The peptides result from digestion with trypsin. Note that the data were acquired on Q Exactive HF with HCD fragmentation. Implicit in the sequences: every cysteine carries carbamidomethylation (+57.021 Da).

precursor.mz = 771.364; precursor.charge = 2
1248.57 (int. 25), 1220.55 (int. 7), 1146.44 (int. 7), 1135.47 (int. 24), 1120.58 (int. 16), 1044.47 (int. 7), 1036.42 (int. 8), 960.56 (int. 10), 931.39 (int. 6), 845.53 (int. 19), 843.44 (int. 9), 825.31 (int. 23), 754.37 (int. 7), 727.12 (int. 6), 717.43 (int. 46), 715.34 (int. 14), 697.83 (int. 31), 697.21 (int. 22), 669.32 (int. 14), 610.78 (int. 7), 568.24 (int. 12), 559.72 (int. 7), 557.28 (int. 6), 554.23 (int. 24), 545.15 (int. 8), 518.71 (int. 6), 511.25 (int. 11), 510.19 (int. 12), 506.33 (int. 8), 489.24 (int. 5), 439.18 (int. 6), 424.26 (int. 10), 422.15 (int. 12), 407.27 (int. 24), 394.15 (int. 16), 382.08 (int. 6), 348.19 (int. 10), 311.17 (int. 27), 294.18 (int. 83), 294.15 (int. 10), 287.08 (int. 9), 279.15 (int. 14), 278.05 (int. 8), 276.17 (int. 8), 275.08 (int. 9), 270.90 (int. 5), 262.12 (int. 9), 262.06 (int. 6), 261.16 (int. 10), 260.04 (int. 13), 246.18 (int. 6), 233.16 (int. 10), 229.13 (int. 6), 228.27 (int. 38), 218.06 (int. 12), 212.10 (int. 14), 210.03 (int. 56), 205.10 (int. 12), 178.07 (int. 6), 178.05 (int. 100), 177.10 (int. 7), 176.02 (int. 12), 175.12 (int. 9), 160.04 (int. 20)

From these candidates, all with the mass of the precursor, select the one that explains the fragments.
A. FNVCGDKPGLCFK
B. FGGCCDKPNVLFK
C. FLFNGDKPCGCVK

The answer is B.

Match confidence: 99%
Ions assigned: [(294.18, "y2 +FK"), (407.27, "y3 +L"), (506.33, "y4 +V"), (717.43, "y6 +PN"), (845.53, "y7 +K"), (960.56, "y8 +D"), (1120.58, "y9 +C"), (669.32, "y11++ +GC"), (697.83, "y12++ +G"), (205.10, "b2 +FG"), (262.12, "b3 +G"), (422.15, "b4 +C"), (697.21, "b6 +CD"), (825.31, "b7 +K"), (518.71, "b9++ +PN"), (1135.47, "b10 +V"), (568.24, "b10++"), (1248.57, "b11 +L"), (276.17, "y2-H2O"), (510.19, "b9-NH3++"), (559.72, "b10-NH3++"), (177.10, "a2"), (394.15, "a4"), (1220.55, "a11"), (212.10, "internal PN"), (218.06, "internal GC"), (233.16, "internal LF-CO"), (261.16, "internal LF"), (275.08, "internal GGC"), (311.17, "internal PNV"), (424.26, "internal PNVL")]